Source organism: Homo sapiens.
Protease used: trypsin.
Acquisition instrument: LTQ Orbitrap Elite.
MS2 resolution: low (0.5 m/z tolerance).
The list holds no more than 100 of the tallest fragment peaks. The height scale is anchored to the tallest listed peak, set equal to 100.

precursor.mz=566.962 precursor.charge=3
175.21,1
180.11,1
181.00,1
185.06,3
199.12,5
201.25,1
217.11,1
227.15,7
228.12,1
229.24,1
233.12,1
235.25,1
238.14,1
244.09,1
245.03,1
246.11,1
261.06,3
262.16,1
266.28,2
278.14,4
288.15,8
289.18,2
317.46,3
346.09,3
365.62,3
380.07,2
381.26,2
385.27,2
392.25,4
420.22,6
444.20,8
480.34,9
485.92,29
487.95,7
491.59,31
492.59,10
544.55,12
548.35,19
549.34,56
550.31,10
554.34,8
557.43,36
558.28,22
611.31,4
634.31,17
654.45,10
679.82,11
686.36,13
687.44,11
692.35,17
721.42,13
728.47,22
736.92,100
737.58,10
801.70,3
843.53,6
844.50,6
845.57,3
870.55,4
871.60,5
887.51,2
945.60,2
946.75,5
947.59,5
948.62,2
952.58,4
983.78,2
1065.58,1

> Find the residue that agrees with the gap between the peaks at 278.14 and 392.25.
The residue matching the gap of 114.11 is asparagine (N), residue mass 114.04.

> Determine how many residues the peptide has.
It contains 14 residues.

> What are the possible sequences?
LLPGYYMNLNQNPR[Label:13C(6)]
Estimated probability: 0.99

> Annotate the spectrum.
* 736.92 = y12^2+
* 634.31 = y5
* 679.82 = y11-NH3^2+ or y11-H2O^2+
* 654.45 = b11^2+
* 227.15 = b2
* 199.12 = a2
* 278.14 = y2
* 392.25 = y3
* 952.58 = b8

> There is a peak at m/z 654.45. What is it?
The ion b11^2+ accounts for m/z 654.45: the first 11 residues (LLPGYYMNLNQ), charge 2+.

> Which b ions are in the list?
b2, b8 and b11.

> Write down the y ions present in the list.
y2, y3, y5 and y12.